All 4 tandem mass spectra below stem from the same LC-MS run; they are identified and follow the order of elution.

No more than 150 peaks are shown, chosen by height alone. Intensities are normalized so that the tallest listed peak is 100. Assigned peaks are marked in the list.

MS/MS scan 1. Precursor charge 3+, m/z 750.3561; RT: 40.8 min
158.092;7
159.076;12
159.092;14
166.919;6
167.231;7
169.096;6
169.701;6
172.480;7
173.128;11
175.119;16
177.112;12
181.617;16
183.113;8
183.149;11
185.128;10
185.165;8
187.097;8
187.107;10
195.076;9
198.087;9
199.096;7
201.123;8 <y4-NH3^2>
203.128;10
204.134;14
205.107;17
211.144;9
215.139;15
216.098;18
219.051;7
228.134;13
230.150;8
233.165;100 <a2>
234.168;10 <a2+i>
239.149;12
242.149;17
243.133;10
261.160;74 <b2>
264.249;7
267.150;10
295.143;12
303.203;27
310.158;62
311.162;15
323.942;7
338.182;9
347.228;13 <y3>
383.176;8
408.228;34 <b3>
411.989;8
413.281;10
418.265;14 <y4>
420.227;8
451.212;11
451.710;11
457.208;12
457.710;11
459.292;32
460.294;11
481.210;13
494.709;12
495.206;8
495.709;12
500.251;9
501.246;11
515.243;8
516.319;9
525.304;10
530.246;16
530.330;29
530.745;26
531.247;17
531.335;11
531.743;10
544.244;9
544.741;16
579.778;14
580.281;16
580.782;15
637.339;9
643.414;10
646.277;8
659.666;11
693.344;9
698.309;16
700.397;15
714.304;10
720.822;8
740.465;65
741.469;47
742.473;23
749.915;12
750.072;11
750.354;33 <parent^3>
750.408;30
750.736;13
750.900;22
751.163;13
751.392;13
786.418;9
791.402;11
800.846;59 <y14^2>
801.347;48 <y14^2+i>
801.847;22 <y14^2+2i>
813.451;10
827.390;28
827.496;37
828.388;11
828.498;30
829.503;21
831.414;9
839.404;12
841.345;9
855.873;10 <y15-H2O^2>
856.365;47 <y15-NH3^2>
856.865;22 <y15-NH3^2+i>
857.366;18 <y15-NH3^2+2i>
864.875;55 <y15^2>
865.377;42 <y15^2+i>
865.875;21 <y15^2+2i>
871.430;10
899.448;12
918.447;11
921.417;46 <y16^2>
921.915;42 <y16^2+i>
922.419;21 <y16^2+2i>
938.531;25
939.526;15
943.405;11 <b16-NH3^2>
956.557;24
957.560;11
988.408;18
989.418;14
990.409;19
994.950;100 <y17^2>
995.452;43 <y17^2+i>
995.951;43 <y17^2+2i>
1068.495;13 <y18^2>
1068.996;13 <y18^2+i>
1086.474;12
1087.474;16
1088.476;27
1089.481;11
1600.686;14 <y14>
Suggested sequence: LFFLQC[+57.0215]ESC[+57.0215]GSRC[+57.0215]SVASIK - highly likely
Calculated monoisotopic mass: 2248.0439 Da
Share of listed intensity explained: 37%
Bonds covered: 7 of 18
From protein: Eukaryotic translation initiation factor 2 subunit 2 (eIF2beta, P41375)

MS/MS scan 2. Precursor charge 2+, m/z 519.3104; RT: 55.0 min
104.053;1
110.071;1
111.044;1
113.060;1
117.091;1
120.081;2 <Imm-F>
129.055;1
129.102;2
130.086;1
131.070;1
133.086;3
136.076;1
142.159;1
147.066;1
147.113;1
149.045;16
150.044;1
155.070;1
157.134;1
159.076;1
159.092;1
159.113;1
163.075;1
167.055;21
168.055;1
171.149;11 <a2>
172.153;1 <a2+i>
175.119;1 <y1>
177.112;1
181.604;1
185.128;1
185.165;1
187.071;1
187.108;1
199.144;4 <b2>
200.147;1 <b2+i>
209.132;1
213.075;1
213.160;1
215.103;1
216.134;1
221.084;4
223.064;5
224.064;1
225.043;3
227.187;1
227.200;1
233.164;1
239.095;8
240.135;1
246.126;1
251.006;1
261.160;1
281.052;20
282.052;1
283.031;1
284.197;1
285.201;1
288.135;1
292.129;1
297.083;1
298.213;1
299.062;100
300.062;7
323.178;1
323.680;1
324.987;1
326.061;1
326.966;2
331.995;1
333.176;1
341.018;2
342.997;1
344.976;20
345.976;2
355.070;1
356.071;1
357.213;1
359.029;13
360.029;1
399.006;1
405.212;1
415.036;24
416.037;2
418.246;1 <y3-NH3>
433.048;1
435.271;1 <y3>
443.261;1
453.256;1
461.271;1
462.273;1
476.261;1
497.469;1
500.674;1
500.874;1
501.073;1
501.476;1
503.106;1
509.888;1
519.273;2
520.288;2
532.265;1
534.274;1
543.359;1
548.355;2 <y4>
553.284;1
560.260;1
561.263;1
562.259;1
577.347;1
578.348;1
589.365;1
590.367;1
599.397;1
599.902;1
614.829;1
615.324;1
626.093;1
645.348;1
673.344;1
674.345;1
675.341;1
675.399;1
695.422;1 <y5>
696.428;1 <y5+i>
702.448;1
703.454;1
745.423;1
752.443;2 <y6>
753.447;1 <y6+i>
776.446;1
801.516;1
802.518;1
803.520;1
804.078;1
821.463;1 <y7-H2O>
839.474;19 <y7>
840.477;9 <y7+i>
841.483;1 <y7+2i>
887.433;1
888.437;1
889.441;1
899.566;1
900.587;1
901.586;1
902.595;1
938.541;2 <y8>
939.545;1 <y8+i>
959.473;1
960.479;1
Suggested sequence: VVSGFIFLR - highly likely
Calculated monoisotopic mass: 1036.6070 Da
Share of listed intensity explained: 15%
Bonds covered: 7 of 8
Further peaks fit a co-eluting peptide: SVRGC[+57.0215]IVDANMSVLALVVLKKGEK (5+, m/z 518.10): 147.113 is y1, 187.108 is b2, 333.176 is y3, 461.271 is y4, 560.260 is b5, 589.365 is y5, 673.344 is b6, 702.448 is y6, 801.516 is y7, 900.587 is y8

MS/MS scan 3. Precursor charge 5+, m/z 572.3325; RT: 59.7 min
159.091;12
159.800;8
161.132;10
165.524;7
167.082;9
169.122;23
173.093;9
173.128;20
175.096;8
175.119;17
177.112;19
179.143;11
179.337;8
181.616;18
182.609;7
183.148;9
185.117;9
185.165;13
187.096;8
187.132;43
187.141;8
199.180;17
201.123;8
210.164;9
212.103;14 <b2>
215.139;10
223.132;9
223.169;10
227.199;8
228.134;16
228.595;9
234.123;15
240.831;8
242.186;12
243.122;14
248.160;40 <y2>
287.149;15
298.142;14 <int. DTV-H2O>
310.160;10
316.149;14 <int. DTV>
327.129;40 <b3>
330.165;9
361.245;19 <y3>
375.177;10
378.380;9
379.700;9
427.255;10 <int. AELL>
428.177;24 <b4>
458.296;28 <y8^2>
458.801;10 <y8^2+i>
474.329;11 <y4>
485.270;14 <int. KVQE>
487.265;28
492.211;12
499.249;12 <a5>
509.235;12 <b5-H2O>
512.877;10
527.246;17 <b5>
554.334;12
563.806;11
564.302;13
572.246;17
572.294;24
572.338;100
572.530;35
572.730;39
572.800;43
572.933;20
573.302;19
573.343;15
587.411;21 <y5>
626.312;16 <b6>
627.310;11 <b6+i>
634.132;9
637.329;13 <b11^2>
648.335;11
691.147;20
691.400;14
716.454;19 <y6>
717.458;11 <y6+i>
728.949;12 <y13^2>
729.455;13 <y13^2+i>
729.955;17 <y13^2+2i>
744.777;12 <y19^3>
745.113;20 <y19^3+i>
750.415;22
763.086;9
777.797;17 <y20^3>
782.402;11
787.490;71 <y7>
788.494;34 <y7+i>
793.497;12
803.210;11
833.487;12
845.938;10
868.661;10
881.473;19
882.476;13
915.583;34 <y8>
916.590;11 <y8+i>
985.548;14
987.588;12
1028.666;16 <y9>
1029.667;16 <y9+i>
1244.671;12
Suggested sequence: PNDTVVKVQEYKDSLILKAELLITK - almost certain
Calculated monoisotopic mass: 2856.6212 Da
Share of listed intensity explained: 37%
Bonds covered: 15 of 24
From protein: LD45860p (REG, Q9V3P3)

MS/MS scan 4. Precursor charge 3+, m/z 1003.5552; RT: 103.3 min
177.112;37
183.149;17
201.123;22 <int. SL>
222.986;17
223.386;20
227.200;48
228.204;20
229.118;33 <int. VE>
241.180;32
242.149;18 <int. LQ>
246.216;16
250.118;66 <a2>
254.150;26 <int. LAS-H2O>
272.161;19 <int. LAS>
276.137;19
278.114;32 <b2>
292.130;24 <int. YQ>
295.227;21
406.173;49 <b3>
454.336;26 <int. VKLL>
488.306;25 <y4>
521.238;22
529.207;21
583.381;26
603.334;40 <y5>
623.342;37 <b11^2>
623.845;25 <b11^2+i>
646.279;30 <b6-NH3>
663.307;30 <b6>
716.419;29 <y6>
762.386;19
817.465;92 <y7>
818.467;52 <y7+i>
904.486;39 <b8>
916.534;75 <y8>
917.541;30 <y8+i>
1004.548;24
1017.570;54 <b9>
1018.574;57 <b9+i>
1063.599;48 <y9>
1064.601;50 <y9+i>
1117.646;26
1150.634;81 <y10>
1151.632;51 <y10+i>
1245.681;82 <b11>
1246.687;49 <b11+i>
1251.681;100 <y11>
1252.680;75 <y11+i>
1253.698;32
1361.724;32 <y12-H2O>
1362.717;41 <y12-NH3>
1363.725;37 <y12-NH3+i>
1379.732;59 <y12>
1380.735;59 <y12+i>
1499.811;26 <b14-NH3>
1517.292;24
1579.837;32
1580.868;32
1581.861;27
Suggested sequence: NYQSAVKLLVELASLQTSFVTLDEVIK - almost certain
Calculated monoisotopic mass: 3007.6482 Da
Share of listed intensity explained: 76%
Bonds covered: 15 of 26
From protein: V-type proton ATPase subunit D 1 (Vha36-1, Q9V7D2)

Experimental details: Sample source (organism): Drosophila melanogaster. Ovaries lysed in SDS, acetone precipitated, urea denatured, reduced, alkylated, trypsin digested; biotinylated peptides enriched on streptavidin beads and eluted with acetonitrile/TFA; label-free LC-MS/MS on Orbitrap Eclipse. The sample: material: ovary; extract: streptavidin-enriched biotinylated peptides. Protein cleavage by trypsin. Instrument = Orbitrap Eclipse; fragmentation = HCD.